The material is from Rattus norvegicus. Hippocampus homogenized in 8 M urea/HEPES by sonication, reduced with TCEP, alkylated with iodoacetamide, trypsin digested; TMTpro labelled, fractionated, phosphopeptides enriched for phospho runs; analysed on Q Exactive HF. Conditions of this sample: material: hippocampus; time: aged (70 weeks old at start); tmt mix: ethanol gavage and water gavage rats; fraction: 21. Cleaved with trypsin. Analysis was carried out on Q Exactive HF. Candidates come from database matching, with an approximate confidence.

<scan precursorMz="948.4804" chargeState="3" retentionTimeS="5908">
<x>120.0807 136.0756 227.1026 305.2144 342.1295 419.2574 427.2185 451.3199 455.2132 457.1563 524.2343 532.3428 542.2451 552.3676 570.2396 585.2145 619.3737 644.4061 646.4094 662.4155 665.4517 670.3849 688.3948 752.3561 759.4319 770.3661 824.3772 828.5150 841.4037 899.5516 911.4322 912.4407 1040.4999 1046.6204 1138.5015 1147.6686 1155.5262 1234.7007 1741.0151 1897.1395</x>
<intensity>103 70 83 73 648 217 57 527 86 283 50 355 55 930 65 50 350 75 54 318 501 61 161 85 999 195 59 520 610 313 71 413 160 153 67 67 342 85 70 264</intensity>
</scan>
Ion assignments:
mz,ion
451.3199,y1
552.3676,y2
665.4517,y3
828.5150,y4
899.5516,y5
1046.6204,y6
1147.6686,y7
1234.7007,y8
419.2574,b1
532.3428,b2
619.3737,b3
770.3661,b4
841.4037,b5
912.4407,b6
1040.4999,b7
1155.5262,b8
752.3561,b4-H2O
824.3772,b5-NH3
1138.5015,b8-NH3
227.1026,int PE
342.1295,int DPE
455.2132,int PEDL
457.1563,int DPED
542.2451,int PEDLS
120.0807,imm F
136.0756,imm Y
305.2144,intact tag
Proposed peptides:
1) [TMTpro]-NISC[Trioxidation]AAQDPEDLSTFAYITK[TMTpro] [90%]
Mods: a TMTpro tag on the N-terminus, trioxidation on C4 and a TMTpro tag on K20
Elemental formula: C111[13C]14H197N25[15N]4O43S
Calculated mass: 2842.4192 Da
Precursor error: +0.1 ppm
Intensity explained: 76%
Backbone bonds with an ion: 16 of 19
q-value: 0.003